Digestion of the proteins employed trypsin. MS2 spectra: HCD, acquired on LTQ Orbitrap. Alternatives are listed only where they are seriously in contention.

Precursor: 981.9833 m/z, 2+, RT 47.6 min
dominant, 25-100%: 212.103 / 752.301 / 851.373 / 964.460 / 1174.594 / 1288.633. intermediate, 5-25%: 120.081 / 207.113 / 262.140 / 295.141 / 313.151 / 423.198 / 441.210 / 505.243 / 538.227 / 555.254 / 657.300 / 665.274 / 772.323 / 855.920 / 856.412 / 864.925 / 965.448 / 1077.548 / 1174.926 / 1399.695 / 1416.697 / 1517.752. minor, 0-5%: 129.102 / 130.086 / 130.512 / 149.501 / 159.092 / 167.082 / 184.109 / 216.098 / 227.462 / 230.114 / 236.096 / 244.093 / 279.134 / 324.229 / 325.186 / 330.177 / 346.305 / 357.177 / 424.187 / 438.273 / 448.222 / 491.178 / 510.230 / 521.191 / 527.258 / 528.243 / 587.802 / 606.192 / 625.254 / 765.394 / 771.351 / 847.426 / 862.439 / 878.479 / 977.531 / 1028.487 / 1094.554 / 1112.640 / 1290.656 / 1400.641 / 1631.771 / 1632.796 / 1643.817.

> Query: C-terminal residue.
K, that is, lysine.

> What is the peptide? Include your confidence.
* FSPNTQNPIIVSC[Carbamidomethyl]GWDK - good, 90%

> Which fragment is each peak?
- 120.081: F immonium
- 129.102: y1-H2O+
- 130.086: y1-NH3+
- 159.092: W immonium
- 184.109: PN-CO internal
- 207.113: a2+
- 212.103: PN internal
- 216.098: NT internal
- 230.114: TQ internal
- 262.140: y2+
- 295.141: PNT-H2O internal
- 313.151: PNT internal
- 324.229: PII internal
- 325.186: NPI internal
- 438.273: NPII internal
- 441.210: PNTQ internal
- 448.222: y3+
- 505.243: y4+
- 555.254: PNTQN internal
- 587.802: y10++
- 657.300: b6-H2O+
- 665.274: y5+
- 752.301: y6+
- 771.351: b7-H2O+
- 772.323: b7-NH3+
- 851.373: y7+
- 855.920: y15-H2O++
- 856.412: y15-NH3++
- 864.925: y15++
- 964.460: y8+
- 1077.548: y9+
- 1094.554: b10-H2O+
- 1174.594: y10+
- 1288.633: y11+
- 1416.697: y12+
- 1517.752: y13+
- 1631.771: y14+

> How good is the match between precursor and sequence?
By calculation the m/z is 981.9726, which means an error of +10.9 ppm.